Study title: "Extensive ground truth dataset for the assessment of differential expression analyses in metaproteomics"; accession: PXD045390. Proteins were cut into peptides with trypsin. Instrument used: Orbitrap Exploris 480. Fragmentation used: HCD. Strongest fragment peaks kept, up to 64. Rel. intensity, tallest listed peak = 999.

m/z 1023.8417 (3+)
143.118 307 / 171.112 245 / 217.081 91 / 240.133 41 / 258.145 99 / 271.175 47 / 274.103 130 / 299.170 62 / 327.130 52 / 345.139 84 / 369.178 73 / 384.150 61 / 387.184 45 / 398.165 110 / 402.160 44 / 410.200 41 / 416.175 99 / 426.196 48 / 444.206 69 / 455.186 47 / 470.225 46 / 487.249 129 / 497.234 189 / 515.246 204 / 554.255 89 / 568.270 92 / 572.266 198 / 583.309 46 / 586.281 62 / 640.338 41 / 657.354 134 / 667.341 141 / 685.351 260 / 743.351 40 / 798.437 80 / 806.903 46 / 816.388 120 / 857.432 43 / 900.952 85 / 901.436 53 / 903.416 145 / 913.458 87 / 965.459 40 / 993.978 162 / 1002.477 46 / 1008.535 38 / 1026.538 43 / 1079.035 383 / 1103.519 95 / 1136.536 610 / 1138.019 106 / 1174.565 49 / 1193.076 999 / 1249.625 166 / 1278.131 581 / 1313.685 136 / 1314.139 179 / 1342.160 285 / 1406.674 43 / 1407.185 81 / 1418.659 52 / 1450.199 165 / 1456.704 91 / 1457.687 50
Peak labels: 143.118 a2, 171.112 b2, 217.081 internal-SE, 240.133 b3-H2O, 258.145 b3, 274.103 internal-SEG, 299.170 internal-GAGI, 345.139 internal-SEGA, 369.178 b4-H2O, 387.184 b4, 426.196 b5-H2O, 444.206 b5, 487.249 a6, 497.234 b6-H2O, 515.246 b6, 554.255 b7-H2O, 572.266 b7, 657.354 a8, 667.341 b8-H2O, 685.351 b8, 798.437 b9, 806.903 y15++, 816.388 y7, 857.432 y16++, 900.952 y17++, 903.416 y8, 913.458 b10, 965.459 y18++, 993.978 y19++, 1002.477 y9, 1008.535 b11-H2O, 1026.538 b11, 1079.035 y21++, 1103.519 y10, 1136.536 y22++, 1174.565 y11, 1193.076 y23++, 1249.625 y24++, 1278.131 y25++, 1342.160 y27++, 1406.674 y28++, 1407.185 y28++ 13C, 1450.199 y29++, 1456.704 y14, 1457.687 b16
Plausible peptides:
1. AVSEGAGIIDIGGESTRPNAATVSPSEEQAR	near certain
Mods: none
Calculated mass: 3068.5010 Da
Share of listed intensity explained: 84%
Cleavages seen: 21 of 30
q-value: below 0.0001
Precursor neutral mass: 3068.503 Da
Order taken from the database: A1-V2, P18-A20, P25-R31